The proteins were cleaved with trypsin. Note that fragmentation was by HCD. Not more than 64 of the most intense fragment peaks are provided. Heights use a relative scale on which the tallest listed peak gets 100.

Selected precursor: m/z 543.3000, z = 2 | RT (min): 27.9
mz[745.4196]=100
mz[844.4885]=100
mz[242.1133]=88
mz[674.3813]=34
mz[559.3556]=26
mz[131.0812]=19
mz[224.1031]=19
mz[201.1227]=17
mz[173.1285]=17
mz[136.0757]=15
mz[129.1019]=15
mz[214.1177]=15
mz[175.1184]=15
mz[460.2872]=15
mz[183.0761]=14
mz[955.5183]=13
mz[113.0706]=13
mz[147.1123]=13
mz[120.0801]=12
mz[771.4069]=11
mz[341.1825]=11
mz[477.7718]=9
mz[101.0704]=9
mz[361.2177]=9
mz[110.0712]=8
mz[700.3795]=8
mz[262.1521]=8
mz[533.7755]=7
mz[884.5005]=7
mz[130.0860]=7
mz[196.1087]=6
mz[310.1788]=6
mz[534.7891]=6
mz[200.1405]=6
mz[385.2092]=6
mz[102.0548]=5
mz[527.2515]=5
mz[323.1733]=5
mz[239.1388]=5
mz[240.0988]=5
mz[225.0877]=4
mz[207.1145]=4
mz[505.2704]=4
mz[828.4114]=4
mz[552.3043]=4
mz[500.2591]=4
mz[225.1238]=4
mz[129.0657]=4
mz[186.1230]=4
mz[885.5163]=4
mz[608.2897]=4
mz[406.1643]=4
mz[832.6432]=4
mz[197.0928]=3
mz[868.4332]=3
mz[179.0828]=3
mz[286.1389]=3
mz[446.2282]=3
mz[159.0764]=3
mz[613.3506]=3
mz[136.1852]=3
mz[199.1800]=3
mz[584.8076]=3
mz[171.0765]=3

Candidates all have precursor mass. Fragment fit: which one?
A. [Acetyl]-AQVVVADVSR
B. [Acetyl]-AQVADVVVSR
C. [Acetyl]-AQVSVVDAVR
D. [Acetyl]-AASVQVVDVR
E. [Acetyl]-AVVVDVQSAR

B = [Acetyl]-AQVADVVVSR. Matching b and y ions: 7 for A, 11 for B, 5 for C, 1 for D and 1 for E.

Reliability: 0.99
Peak annotations: 101.07 imm. Q, 175.12 y1, 214.12 a2, 224.10 b2-H2O, 225.09 b2-NH3, 242.11 b2, 262.15 y2, 286.14 int(VAD), 323.17 b3-H2O, 341.18 b3, 361.22 y3, 385.21 int(VADV), 460.29 y4, 477.77 y9-H2O²⁺, 527.25 b5, 534.79 precursor-NH3²⁺, 559.36 y5, 674.38 y6, 745.42 y7, 844.49 y8, 955.52 y9-NH3